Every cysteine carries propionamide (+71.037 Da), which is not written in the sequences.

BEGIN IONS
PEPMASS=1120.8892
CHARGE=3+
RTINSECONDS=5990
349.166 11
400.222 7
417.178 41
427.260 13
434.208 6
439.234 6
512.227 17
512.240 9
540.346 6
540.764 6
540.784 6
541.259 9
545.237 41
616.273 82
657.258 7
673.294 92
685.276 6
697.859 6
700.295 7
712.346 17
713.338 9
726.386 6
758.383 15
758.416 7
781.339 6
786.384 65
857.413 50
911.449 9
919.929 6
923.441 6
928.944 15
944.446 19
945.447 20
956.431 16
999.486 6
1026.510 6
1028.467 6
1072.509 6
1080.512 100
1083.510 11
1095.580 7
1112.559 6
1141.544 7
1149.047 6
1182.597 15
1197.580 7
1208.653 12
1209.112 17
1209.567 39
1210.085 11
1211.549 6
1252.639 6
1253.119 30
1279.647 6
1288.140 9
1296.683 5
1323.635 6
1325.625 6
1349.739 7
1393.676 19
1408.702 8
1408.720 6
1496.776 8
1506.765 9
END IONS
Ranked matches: {"[Gln->pyro-Glu]-QAAYQAGLASPENSEQLIIALEPEAASIYCR": 0.90}
Modified residues: cyclisation to pyroglutamate on the N-terminus
Elemental formula: C147H230N38O50S
From protein: Heat shock 70 kDa protein 12A (HSPA12A, O43301)
Observed mass: 3359.646 Da
Order not shown by the fragments: Q1-Y4, P11-I18, A20-L21, P23-A26, S27-I28, C30-R31
Annotation: 349.166 y2; 417.178 b4; 512.227 y3; 540.764 y9 2+; 545.237 b5; 616.273 b6; 673.294 b7; 685.276 internal PENSEQ; 712.346 y5; 758.383 a8; 786.384 b8; 857.413 b9; 944.446 b10; 945.447 b10 iso1; 1080.512 y9; 1209.112 y21 2+; 1209.567 y10; 1252.639 y22 2+; 1279.647 y23-NH3 2+; 1288.140 y23 2+; 1393.676 y12; 1408.702 y26 2+; 1506.765 y13

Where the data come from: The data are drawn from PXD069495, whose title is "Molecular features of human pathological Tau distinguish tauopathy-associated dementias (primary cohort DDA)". Material from Homo sapiens was analysed. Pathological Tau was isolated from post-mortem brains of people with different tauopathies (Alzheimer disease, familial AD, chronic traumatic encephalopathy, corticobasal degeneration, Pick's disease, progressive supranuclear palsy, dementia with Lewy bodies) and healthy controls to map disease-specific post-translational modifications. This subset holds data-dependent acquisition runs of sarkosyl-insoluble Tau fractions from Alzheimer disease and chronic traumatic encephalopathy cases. Recorded for this sample: material: cerebral cortex; clinical group: Alzheimer disease; extract: sarkosyl-insoluble fraction. Cleavage enzyme: trypsin. What were the spectra measured on? timsTOF Pro.